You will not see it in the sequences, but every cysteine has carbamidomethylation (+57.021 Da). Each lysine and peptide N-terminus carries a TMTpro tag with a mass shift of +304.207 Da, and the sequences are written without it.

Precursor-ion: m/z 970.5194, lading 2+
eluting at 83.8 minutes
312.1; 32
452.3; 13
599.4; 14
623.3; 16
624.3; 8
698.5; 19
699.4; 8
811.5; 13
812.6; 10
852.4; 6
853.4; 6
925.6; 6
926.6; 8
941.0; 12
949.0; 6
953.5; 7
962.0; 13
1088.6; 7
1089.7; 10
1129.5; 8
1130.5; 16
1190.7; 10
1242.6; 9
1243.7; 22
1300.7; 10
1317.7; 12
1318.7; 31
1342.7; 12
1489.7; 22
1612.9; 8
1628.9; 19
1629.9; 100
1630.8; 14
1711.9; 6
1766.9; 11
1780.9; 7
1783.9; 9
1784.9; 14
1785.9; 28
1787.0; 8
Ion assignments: 312.1 (y2), 623.3 (y5), 852.4 (y7), 1129.5 (y9), 1242.6 (y10), 452.3 (b1), 599.4 (b2), 698.5 (b3), 811.5 (b4), 925.6 (b5), 1088.6 (b6), 1317.7 (b8), 1628.9 (b11), 1300.7 (b8-NH3), 624.3 (y5 iso1), 699.4 (b3 iso1)
Best hit: FFVLNYTQPVDHR (prob. 99%)
Modifications: only the fixed ones
Precursor mass error: -1.8 ppm
Share of listed intensity explained: 34%
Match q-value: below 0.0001
Source protein: Secreted tripeptidyl aminopeptidase (KY5_2903c, A0A291Q868)

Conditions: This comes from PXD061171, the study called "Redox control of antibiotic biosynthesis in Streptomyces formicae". Derived from Streptomyces formicae. Sample conditions: material: whole-cell biomass; medium: SFM agar; time: 5 days growth. Protein digestion was performed with trypsin. MS/MS on Orbitrap Eclipse, fragmentation by CID. Fragment m/z values are accurate only to about 0.5.